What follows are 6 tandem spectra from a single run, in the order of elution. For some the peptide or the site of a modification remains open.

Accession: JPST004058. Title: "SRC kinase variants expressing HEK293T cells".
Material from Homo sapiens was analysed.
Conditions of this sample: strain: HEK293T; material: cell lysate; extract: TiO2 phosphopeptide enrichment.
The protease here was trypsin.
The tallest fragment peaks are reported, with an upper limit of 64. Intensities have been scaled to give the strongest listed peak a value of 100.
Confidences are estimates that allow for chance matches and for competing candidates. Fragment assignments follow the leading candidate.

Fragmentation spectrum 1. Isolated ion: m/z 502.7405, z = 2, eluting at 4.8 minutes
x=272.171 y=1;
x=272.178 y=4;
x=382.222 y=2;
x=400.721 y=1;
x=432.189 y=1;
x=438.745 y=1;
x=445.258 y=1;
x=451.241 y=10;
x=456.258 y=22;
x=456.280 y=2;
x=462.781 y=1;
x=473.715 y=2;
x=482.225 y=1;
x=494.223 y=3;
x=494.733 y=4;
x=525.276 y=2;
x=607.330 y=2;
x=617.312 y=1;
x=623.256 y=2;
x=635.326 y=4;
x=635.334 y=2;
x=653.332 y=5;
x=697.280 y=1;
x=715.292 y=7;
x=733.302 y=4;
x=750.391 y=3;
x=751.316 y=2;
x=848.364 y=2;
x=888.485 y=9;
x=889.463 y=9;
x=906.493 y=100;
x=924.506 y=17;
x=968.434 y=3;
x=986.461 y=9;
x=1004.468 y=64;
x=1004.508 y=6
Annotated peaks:
  1004.468 precursor
  456.258 y4
  451.241 b4-H3PO4
  715.292 b6-H2O
  653.332 y6-H3PO4
  733.302 b6
  635.326 b6-H3PO4
  750.391 y7-H3PO4
  494.223 precursor-NH3^2
  848.364 y7
  525.276 y5-H3PO4
  382.222 b3
  623.256 y5
  751.316 y6
  272.171 y2
Likeliest peptide: RPQS[Phospho]PSPR, 99%
Mods: phosphorylation on S4
Precursor error: +6.4 ppm
From protein: Protein SCAF11 (SCAF11, Q99590)

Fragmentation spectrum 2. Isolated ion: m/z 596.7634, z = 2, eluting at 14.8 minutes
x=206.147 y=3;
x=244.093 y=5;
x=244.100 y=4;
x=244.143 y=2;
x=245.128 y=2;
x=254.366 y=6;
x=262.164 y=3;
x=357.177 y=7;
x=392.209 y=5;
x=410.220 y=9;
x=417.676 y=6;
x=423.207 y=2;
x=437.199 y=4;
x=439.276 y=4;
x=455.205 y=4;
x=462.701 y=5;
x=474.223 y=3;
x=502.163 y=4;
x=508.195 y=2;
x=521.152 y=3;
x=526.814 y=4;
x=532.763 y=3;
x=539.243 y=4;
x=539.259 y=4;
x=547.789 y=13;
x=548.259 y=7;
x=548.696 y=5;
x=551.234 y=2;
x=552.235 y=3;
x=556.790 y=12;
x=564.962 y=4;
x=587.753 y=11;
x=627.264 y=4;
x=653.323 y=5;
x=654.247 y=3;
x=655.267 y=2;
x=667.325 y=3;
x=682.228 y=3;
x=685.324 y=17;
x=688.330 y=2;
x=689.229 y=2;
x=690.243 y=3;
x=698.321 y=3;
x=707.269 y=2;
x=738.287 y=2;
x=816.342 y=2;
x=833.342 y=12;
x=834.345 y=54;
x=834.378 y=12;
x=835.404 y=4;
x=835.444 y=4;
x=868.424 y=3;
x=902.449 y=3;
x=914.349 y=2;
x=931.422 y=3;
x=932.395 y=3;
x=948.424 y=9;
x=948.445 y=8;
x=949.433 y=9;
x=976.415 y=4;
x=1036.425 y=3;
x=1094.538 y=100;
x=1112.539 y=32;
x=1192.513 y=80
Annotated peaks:
  1192.513 precursor
  685.324 y5
  587.753 precursor-H2O^2
  410.220 b4-H3PO4
  1036.425 y8
  667.325 y5-H2O
  914.349 b7-NH3
  244.143 b2
  245.128 y2-NH3
  508.195 b4
Likeliest peptide: RSPS[Phospho]PYYSR, 85%
Mods: phosphorylation on S4
Precursor error: +4.1 ppm
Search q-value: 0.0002

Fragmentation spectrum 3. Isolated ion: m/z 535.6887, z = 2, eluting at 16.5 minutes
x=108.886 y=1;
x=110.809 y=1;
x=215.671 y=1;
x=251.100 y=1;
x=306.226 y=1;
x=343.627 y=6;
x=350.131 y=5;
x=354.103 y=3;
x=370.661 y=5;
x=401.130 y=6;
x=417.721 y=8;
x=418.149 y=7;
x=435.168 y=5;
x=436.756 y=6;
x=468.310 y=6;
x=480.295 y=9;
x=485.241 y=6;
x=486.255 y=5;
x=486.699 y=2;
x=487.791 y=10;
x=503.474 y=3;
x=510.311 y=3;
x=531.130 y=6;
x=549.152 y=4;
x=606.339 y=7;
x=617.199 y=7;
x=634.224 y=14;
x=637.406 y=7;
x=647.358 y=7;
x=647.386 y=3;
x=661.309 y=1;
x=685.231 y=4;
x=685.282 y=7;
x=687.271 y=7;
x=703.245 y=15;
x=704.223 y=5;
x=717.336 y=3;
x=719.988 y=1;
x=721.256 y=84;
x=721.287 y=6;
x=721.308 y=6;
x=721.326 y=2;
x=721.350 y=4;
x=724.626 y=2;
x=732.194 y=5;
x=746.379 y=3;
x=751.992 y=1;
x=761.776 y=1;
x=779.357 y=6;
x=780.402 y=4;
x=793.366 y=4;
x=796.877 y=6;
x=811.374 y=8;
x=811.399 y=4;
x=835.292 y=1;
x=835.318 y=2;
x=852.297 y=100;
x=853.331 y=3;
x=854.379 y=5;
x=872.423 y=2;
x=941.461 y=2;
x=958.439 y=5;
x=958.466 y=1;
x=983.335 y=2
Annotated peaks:
  852.297 y6
  721.256 y5
  703.245 y5-H2O
  634.224 y4
  617.199 y4-NH3
  704.223 y5-NH3
  983.335 y7
  486.699 precursor-H3PO4^2
Likeliest peptide: SMMSSY[Phospho]ER, 90%
Mods: phosphorylation on Y6
Precursor error: +1.7 ppm
From protein: Protein SON (SON, P18583)

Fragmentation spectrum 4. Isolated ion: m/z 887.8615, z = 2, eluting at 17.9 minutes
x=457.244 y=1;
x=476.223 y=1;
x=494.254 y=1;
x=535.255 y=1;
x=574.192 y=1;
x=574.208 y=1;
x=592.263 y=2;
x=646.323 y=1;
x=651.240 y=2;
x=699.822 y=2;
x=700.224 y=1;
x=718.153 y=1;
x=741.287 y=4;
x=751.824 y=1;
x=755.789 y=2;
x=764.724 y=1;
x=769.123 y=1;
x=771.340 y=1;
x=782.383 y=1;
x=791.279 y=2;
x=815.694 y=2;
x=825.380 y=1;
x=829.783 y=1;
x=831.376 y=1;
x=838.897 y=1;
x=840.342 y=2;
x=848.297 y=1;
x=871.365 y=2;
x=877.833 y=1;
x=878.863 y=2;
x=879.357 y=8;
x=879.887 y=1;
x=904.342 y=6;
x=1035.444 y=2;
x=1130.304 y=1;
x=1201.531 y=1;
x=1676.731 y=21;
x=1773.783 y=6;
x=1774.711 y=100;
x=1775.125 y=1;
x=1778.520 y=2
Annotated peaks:
  1774.711 precursor
  879.357 precursor-NH3^2
  904.342 y7
  741.287 y6
  592.263 y10-H2O^2
  871.365 b7
  878.863 precursor-H2O^2
  1201.531 y10
  574.208 b4
  476.223 b4-H3PO4
Likeliest peptide: YRSS[Phospho]PTVYNS[Phospho]PTDK, 30% / YRSS[Phospho]PTVYNSPT[Phospho]DK, 10% / YRS[Phospho]SPTVYNS[Phospho]PTDK, 10%
Positional isomers that this scan does not fully resolve.

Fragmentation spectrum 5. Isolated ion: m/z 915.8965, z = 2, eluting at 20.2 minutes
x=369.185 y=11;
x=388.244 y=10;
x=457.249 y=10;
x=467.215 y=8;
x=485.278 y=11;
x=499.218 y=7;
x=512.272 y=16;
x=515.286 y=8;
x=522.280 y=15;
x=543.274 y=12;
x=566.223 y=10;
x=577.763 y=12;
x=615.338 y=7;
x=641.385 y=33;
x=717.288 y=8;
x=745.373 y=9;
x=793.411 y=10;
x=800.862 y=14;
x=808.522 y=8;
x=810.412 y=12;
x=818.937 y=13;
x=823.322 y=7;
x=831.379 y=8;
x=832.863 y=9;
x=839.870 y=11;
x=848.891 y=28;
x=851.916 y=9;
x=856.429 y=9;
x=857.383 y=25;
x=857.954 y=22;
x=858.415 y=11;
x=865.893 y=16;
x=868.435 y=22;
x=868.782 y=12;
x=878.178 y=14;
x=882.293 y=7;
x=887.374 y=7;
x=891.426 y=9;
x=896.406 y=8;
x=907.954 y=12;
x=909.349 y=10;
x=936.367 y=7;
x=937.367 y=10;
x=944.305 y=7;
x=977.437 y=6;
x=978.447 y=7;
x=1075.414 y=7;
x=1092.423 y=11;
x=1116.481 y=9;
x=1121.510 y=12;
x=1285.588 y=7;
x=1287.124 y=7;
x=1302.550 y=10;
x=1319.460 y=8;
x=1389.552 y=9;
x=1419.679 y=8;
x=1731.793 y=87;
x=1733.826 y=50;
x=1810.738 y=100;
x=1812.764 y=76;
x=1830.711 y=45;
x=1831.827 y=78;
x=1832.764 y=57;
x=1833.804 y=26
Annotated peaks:
  641.385 y6
  512.272 y10-H3PO4^2
  543.274 b5
  1121.510 y10
  1092.423 b10-H3PO4
  388.244 y3
  515.286 a5
  936.367 b8
Likeliest peptide: VTNDIS[Phospho]PESS[Phospho]PGVGRR, 75% / VTNDIS[Phospho]PES[Phospho]SPGVGRR, 10%
Positional isomers that this scan does not fully resolve.
From protein: Pericentriolar material 1 protein (PCM1, Q15154)

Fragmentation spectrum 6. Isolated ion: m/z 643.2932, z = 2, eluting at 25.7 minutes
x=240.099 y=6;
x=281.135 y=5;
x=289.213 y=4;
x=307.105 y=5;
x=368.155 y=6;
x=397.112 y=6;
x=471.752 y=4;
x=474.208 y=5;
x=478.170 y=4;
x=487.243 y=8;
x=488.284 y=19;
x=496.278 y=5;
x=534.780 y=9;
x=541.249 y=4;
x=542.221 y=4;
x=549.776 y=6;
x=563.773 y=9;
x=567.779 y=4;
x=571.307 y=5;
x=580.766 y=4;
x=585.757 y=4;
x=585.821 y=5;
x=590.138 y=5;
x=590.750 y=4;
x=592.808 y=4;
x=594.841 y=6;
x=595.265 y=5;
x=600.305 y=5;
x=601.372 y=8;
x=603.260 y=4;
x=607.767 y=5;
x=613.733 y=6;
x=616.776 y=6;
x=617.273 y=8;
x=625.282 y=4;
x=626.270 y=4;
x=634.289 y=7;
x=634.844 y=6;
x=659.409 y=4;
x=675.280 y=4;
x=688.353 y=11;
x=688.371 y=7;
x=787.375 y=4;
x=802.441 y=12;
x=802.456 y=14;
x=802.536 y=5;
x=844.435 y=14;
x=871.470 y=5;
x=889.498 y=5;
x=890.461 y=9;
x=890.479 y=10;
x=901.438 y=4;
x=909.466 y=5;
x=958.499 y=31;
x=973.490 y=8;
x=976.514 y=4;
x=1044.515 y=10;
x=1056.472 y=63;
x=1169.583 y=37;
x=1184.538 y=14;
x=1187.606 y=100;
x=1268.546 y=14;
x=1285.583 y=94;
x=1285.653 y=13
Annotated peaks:
  1285.583 precursor
  1056.472 y9
  958.499 y9-H3PO4
  488.284 y4
  1184.538 y10
  802.441 y7
  601.372 y5
  634.289 precursor-H2O^2
  871.470 y8-H3PO4
Likeliest peptide: TQSS[Phospho]SNLAELR, 50% / TQS[Phospho]SSNLAELR, 45%
Positional isomers that this scan does not fully resolve.
From protein: Phosphatidylinositol 3-kinase regulatory subunit alpha (PIK3R1, P27986)